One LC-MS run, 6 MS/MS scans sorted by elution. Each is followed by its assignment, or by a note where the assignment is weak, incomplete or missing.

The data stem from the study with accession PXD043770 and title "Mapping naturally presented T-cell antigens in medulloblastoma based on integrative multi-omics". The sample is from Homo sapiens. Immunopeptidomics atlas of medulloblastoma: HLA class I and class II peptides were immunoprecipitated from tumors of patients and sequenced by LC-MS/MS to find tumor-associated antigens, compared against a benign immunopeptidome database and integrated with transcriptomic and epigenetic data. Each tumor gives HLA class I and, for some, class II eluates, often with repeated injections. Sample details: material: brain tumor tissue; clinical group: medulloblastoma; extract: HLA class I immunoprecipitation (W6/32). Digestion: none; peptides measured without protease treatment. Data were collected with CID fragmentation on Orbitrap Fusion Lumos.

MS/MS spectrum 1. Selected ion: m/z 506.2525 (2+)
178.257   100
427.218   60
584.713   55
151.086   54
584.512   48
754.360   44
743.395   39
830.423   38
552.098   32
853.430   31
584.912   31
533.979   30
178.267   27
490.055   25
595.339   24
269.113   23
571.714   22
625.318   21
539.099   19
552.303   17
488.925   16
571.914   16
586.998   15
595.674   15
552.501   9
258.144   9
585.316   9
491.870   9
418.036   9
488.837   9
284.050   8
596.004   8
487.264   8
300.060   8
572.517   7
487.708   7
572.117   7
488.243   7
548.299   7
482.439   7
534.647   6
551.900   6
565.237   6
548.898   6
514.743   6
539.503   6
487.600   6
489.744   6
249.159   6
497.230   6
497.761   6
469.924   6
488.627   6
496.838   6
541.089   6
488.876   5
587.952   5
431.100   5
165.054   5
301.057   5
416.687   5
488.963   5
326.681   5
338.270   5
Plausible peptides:
- SAVEEKVSY [almost certain, 99%]
Mass error: -1.6 ppm | Explained intensity: 25% | Protein's organism: Homo sapiens | Observed mass: 1010.490 Da | Residues whose order the peaks leave open: S1-A2, E5-V7
Peak labels:
b3+: 258.144
y2+: 269.113
y7++: 427.218
y5+: 625.318
b7+: 743.395
y6+: 754.360
b8+: 830.423
y7+: 853.430

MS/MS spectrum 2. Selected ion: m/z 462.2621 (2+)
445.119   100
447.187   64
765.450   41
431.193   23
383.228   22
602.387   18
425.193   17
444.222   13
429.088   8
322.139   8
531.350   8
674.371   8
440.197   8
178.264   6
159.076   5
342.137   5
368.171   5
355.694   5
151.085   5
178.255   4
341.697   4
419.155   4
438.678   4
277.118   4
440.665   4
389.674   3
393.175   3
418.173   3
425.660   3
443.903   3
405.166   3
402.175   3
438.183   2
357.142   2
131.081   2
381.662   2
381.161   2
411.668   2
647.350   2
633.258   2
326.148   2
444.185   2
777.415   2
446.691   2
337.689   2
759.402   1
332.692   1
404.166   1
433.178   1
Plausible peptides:
- SAYASVVVK [almost certain, 99%]
Mass error: -3.0 ppm | Explained intensity: 25% | Protein's organism: Homo sapiens | Observed mass: 922.510 Da | Residues whose order the peaks leave open: S1-A2, S5-V8
Peak labels:
a2+: 131.081
b2+: 159.076
b3+: 322.139
y7++: 383.228
b4+: 393.175
y5+: 531.350
y6+: 602.387
b8-H2O+: 759.402
y7+: 765.450
b8+: 777.415

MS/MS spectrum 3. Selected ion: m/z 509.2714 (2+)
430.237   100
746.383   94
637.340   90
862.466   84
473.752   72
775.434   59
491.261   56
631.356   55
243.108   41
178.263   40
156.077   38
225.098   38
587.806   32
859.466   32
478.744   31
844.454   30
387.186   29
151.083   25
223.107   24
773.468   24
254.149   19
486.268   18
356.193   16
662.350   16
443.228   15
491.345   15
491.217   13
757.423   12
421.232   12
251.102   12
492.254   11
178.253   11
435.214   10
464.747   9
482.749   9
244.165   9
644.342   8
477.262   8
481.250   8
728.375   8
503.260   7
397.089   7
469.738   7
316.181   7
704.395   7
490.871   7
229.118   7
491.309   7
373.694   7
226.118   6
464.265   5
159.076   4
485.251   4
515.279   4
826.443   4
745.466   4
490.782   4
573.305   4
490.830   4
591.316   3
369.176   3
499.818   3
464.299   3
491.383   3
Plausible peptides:
- ASLDKFLSH [almost certain, 99%]
Mass error: -0.8 ppm | Explained intensity: 61% | Protein's organism: Homo sapiens | Observed mass: 1016.528 Da | Residues whose order the peaks leave open: none
Peak labels:
y1+: 156.077
b2+: 159.076
y2-H2O+: 225.098
internal LD: 229.118
y2+: 243.108
a3+: 244.165
b3-H2O+: 254.149
y5++: 316.181
y3+: 356.193
b4-H2O+: 369.176
y6++: 373.694
b4+: 387.186
y7-H2O++: 421.232
y7++: 430.237
y8-H2O++: 464.747
y8++: 473.752
y4-H2O+: 485.251
y4+: 503.260
b5+: 515.279
y5+: 631.356
b6-H2O+: 644.342
b6+: 662.350
y6-H2O+: 728.375
y6+: 746.383
b7-H2O+: 757.423
b7+: 775.434
b8-H2O+: 844.454
y7+: 859.466
b8+: 862.466

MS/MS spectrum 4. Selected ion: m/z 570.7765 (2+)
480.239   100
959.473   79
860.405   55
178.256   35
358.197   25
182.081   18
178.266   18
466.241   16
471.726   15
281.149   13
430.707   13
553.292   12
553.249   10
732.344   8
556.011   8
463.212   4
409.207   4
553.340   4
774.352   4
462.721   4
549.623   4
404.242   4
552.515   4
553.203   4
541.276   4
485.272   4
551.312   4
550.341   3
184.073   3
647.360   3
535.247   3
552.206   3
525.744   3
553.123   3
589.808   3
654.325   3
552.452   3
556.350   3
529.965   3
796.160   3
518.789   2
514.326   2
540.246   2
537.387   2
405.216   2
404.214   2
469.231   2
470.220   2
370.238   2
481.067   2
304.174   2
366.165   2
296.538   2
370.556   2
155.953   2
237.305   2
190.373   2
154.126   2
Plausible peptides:
- NAFHVYQVY [almost certain, 98%]
Mass error: -1.4 ppm | Explained intensity: 56% | Protein's organism: Homo sapiens | Observed mass: 1139.538 Da | Residues whose order the peaks leave open: N1-H4, V5-Y6
Peak labels:
y1+: 182.081
y2+: 281.149
y3+: 409.207
b7++: 430.707
b4+: 470.220
b8-NH3++: 471.726
b8++: 480.239
b6+: 732.344
b7+: 860.405
b8+: 959.473

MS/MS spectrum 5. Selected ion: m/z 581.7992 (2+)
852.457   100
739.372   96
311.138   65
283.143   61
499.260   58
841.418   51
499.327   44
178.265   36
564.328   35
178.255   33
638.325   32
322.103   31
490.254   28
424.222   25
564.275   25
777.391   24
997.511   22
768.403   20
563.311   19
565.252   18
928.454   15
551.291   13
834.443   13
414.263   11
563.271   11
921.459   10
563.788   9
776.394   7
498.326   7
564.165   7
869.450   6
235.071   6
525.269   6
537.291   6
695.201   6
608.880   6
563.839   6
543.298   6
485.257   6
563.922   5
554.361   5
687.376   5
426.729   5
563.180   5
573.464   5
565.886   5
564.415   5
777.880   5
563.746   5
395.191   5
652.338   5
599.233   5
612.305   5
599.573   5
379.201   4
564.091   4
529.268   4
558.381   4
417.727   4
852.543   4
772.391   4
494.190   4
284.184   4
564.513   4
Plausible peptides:
- FYITSRTQF [almost certain, 99%]
Mass error: +1.7 ppm | Explained intensity: 51% | Protein's organism: Homo sapiens | Observed mass: 1161.584 Da | Residues whose order the peaks leave open: F1-Y2
Peak labels:
a2+: 283.143
b2+: 311.138
y3+: 395.191
y7-H2O++: 417.727
b3+: 424.222
y7++: 426.729
b8-H2O++: 490.254
b8++: 499.260
b4+: 525.269
y4+: 551.291
b5+: 612.305
y5+: 638.325
y6+: 739.372
b6+: 768.403
y7-H2O+: 834.443
y7+: 852.457
b7+: 869.450
b8+: 997.511

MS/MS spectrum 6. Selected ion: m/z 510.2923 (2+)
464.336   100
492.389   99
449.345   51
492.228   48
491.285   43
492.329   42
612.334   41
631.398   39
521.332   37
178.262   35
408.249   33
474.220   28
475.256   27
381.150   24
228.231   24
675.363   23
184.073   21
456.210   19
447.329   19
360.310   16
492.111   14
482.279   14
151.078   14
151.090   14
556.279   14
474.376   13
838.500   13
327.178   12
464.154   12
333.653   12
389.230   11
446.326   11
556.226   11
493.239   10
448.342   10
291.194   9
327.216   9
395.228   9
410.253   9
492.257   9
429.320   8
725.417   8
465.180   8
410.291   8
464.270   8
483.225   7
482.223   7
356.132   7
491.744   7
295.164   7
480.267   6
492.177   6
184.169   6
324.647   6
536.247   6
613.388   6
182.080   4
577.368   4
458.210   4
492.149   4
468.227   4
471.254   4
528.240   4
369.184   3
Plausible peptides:
- VVDGQIIIY [more likely than not, 75%]
- LQAADILLY [less likely, 10%]
More than one peptide fits the precursor and some of the fragments.
Observed mass: 1018.570 Da
Peak labels for the first candidate:
y1+: 182.080
y2+: 295.164
y3+: 408.249
b5-NH3+: 482.223
y4+: 521.332
b6+: 612.334
b7+: 725.417
b8+: 838.500